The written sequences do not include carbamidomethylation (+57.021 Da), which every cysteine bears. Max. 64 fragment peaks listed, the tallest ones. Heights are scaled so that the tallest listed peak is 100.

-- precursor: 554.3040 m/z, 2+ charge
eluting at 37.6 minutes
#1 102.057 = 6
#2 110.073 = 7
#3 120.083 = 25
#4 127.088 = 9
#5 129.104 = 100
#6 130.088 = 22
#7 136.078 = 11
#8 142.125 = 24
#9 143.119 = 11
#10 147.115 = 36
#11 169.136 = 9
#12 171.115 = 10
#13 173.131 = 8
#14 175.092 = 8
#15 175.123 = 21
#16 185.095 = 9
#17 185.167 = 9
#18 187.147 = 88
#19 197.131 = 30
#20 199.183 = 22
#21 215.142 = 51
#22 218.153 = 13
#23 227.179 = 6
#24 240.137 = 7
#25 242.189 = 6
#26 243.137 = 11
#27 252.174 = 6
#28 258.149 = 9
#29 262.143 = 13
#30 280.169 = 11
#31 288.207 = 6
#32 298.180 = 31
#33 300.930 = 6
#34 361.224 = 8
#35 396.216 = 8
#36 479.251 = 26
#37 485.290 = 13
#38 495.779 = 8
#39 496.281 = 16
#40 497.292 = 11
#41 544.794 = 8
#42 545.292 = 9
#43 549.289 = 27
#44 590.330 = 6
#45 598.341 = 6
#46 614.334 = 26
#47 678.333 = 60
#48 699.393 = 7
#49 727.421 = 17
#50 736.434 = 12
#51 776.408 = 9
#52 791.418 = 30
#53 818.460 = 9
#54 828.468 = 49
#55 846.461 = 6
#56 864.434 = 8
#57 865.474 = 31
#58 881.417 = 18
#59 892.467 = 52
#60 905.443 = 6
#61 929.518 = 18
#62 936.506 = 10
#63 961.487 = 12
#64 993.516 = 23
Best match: ITTLENM(ox)IR selected as M+1
Estimated probability: 0.90
Modified residues: oxidation on M7 | Residues whose order the peaks leave open: N6-M7
Fragment ions:
#1 102.057 = 6 <Imm-E>
#2 110.073 = 7 <?>
#3 120.083 = 25 <?>
#4 127.088 = 9 <?>
#5 129.104 = 100 <?>
#6 130.088 = 22 <?>
#7 136.078 = 11 <?>
#8 142.125 = 24 <?>
#9 143.119 = 11 <?>
#10 147.115 = 36 <?>
#11 169.136 = 9 <?>
#12 171.115 = 10 <?>
#13 173.131 = 8 <?>
#14 175.092 = 8 <?>
#15 175.123 = 21 <y1+>
#16 185.095 = 9 <?>
#17 185.167 = 9 <?>
#18 187.147 = 88 <a2+>
#19 197.131 = 30 <b2-H2O+>
#20 199.183 = 22 <?>
#21 215.142 = 51 <b2+>
#22 218.153 = 13 <?>
#23 227.179 = 6 <?>
#24 240.137 = 7 <?>
#25 242.189 = 6 <?>
#26 243.137 = 11 <?>
#27 252.174 = 6 <?>
#28 258.149 = 9 <?>
#29 262.143 = 13 <?>
#30 280.169 = 11 <?>
#31 288.207 = 6 <y2+>
#32 298.180 = 31 <b3-H2O+>
#33 300.930 = 6 <?>
#34 361.224 = 8 <?>
#35 396.216 = 8 <y6++>
#36 479.251 = 26 <?>
#37 485.290 = 13 <y4-CH4SO+>
#38 495.779 = 8 <?>
#39 496.281 = 16 <?>
#40 497.292 = 11 <?>
#41 544.794 = 8 <parent-H2O++>
#42 545.292 = 9 <parent-NH3++>
#43 549.289 = 27 <y4+>
#44 590.330 = 6 <?>
#45 598.341 = 6 <?>
#46 614.334 = 26 <y5-CH4SO+>
#47 678.333 = 60 <y5+>
#48 699.393 = 7 <?>
#49 727.421 = 17 <y6-CH4SO+>
#50 736.434 = 12 <?>
#51 776.408 = 9 <?>
#52 791.418 = 30 <y6+>
#53 818.460 = 9 <?>
#54 828.468 = 49 <y7-CH4SO+>
#55 846.461 = 6 <?>
#56 864.434 = 8 <?>
#57 865.474 = 31 <?>
#58 881.417 = 18 <?>
#59 892.467 = 52 <y7+>
#60 905.443 = 6 <?>
#61 929.518 = 18 <y8-CH4SO+>
#62 936.506 = 10 <?>
#63 961.487 = 12 <?>
#64 993.516 = 23 <y8+>

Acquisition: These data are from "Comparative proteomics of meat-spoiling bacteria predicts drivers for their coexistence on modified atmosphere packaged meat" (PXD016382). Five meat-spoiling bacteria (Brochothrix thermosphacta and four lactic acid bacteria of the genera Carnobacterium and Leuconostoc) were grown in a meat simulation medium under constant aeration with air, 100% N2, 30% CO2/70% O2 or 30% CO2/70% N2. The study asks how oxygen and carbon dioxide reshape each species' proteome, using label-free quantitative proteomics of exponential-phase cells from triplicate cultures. The sample: material: bacterial cells; medium: meat simulation medium; time: exponential growth phase. enzyme=trypsin. Fragmentation: HCD; instrument: Q Exactive HF-X.